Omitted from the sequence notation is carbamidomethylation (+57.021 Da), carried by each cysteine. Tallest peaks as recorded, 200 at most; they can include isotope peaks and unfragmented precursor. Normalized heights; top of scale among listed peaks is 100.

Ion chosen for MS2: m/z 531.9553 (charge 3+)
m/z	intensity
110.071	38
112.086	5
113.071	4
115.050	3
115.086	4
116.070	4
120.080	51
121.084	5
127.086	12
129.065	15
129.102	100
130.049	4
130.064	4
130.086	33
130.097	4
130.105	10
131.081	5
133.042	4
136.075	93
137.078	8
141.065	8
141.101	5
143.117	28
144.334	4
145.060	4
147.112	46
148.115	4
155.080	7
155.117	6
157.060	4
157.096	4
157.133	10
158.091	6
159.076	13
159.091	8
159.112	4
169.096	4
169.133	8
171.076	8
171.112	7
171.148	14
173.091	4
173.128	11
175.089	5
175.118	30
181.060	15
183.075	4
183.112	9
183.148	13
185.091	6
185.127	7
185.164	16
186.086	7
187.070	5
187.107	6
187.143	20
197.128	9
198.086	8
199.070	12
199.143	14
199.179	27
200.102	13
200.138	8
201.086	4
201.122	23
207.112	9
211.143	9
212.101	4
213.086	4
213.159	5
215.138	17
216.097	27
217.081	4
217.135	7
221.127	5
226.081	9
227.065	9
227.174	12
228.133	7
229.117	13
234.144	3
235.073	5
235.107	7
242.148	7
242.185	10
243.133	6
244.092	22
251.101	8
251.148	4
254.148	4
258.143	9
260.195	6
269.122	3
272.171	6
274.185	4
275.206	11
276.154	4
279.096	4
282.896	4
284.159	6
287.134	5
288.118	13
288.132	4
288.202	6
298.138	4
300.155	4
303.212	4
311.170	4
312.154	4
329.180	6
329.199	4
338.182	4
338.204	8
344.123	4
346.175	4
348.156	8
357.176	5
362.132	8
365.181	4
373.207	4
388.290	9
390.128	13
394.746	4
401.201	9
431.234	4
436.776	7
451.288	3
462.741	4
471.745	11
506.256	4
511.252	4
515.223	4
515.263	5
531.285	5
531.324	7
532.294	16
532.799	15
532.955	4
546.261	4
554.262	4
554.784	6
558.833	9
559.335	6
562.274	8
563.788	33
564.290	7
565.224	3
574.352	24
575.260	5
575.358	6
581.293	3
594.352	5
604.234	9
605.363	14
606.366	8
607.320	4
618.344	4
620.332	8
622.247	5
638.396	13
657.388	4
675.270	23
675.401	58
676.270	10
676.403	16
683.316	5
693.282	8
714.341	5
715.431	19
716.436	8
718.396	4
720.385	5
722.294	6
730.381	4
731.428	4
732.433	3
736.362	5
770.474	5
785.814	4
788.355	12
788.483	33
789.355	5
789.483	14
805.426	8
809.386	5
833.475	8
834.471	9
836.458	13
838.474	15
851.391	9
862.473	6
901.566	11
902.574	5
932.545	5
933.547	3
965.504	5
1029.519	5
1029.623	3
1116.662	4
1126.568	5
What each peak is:
* 129.102 = y1-H2O+
* 130.086 = y1-NH3+
* 136.075 = imm Y
* 137.078 = imm Y M+1
* 147.112 = y1+
* 148.115 = y1+ M+1
* 216.097 = a2+
* 226.081 = b2-H2O+
* 227.065 = b2-NH3+
* 242.148 = int. GAL
* 244.092 = b2+
* 275.206 = y2+
* 287.134 = int. ASGA
* 288.118 = int. TGE
* 300.155 = int. GEL
* 329.180 = int. SGAL
* 329.199 = y6-H2O++
* 338.204 = y6++
* 388.290 = y3+
* 390.128 = b3-NH3+
* 394.746 = y7++
* 401.201 = int. LTGE
* 451.288 = y8++
* 558.833 = y11++
* 559.335 = y11++ M+1
* 565.224 = b5+
* 574.352 = y5+
* 575.358 = y5+ M+1
* 594.352 = y12++
* 604.234 = b6-H2O+
* 622.247 = b6+
* 657.388 = y6-H2O+
* 675.270 = b7-H2O+
* 675.401 = y6+
* 676.270 = b7-H2O+ M+1
* 676.403 = y6+ M+1
* 693.282 = b7+
* 770.474 = y7-H2O+
* 788.355 = b8-H2O+
* 788.483 = y7+
* 789.355 = b8-H2O+ M+1
* 789.483 = y7+ M+1
* 901.566 = y8+
* 902.574 = y8+ M+1
* 1029.623 = y10+
* 1116.662 = y11+
Interpretation: QDYASGALLTGELKK
Confidence: confident, 99%
Other candidates: nothing close
Modified residues: none | Theoretical neutral mass: 1592.8410 Da | Error: +1.9 ppm | Intensity explained: 37% | Cleavages seen: 12 of 14 | Protein: Tryptophan--tRNA ligase, cytoplasmic (WARS1, A0A671TUY3) | Measured neutral mass: 1592.844 Da

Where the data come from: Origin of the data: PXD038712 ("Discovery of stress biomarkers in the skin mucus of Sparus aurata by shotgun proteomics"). Species sampled: Sparus aurata. Cleaved with trypsin. Measured on Q Exactive.